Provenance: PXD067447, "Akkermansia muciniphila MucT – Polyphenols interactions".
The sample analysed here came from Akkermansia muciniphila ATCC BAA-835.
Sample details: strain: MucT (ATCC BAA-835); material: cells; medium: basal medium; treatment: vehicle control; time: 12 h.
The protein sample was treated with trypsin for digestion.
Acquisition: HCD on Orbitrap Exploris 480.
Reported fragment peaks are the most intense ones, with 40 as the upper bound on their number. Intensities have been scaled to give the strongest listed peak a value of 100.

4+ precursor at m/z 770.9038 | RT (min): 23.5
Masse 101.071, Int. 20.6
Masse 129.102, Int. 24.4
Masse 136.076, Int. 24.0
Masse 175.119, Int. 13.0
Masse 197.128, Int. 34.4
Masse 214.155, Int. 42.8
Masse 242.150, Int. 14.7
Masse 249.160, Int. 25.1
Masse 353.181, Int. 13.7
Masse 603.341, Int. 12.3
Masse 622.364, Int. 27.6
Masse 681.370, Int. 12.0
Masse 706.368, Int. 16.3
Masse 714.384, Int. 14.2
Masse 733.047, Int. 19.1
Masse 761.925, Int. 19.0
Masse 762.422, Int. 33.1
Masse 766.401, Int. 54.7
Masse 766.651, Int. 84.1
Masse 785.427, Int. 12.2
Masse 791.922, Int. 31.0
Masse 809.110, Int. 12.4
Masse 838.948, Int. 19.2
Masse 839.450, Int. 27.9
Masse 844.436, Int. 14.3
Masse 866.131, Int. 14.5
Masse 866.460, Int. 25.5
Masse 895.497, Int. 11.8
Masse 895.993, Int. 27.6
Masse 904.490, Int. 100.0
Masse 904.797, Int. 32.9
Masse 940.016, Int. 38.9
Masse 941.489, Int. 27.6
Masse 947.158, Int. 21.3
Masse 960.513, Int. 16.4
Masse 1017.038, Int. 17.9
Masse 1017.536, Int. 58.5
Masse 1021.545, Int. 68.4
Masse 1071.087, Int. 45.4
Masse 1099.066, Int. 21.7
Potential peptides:
1. QIQDGNANVVYAPKPQEVQRPLPAYER [high]
Elemental formula: C136H214N40O42
Calculated mass: 3079.5839 Da
Precursor error: +0.7 ppm
Explained intensity: 62%
Cleavages seen: 10 of 26
Protein: Peptidoglycan glycosyltransferase (Amuc_0514, B2UNY2)
Protein positions: 554-580
Species: Akkermansia muciniphila
Peaks accounted for: 101.071 = a1, 136.076 = immonium Y, 175.119 = y1, 214.155 = a2, 242.150 = b2, 353.181 = b3-NH3, 603.341 = y15³⁺, 681.370 = y17³⁺, 714.384 = y18³⁺, 766.401 = p-H2O⁴⁺, 766.651 = p-NH3⁴⁺, 785.427 = y20³⁺, 791.922 = y13²⁺, 809.110 = y21³⁺, 866.131 = y23³⁺, 866.460 = y23³⁺ 13C, 895.497 = y15-H2O²⁺, 895.993 = y15-NH3²⁺, 904.490 = y15²⁺, 940.016 = y16²⁺, 947.158 = y25³⁺, 1021.545 = y17²⁺, 1071.087 = y18²⁺